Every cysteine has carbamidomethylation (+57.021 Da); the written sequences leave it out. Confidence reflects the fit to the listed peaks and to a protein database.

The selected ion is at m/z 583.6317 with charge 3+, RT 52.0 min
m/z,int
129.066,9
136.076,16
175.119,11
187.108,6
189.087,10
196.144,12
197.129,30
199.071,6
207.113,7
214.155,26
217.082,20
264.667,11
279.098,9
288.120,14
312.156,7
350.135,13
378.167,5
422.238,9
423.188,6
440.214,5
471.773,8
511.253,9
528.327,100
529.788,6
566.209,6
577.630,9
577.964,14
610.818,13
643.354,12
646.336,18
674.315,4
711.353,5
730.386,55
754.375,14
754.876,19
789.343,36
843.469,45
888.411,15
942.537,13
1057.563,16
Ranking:
#1 QISEAYDVLSDPQKR	0.99
Molecular formula: C75H121N21O27
Calculated mass: 1747.8741 Da
Precursor error: -0.5 ppm
Explained intensity: 87%
Bond coverage: 10 of 14
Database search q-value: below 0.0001
Organism: Pisum sativum
Observed mass: 1747.873 Da
Marked peaks: {"175.119": "y1", "528.327": "y4", "264.667": "y4^2+", "643.354": "y5", "730.386": "y6", "843.469": "y7", "422.238": "y7^2+", "942.537": "y8", "471.773": "y8^2+", "1057.563": "y9", "610.818": "y10^2+", "646.336": "y11^2+", "754.375": "y13^2+", "312.156": "b3-NH3", "440.214": "b4-H2O", "511.253": "b5-H2O", "674.315": "b6-H2O", "789.343": "b7-H2O", "888.411": "b8-H2O", "214.155": "a2", "577.630": "p-H2O^3+", "189.087": "int(SE-CO)", "199.071": "int(SE-H2O)", "217.082": "int(SE)", "279.098": "int(YD)", "288.120": "int(SEA)", "350.135": "int(AYD)", "378.167": "int(YDV)", "136.076": "immonium Y", "577.964": "p-H2O^3+ isotope", "754.876": "y13^2+ isotope"}

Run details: Organism(s): Lathyrus oleraceus. Recorded for this sample: material: chloroplast membrane fraction; extract: sucrose gradient membrane fraction, in-gel tryptic digest. The proteins were cleaved with trypsin. Note that the instrument was Orbitrap Eclipse.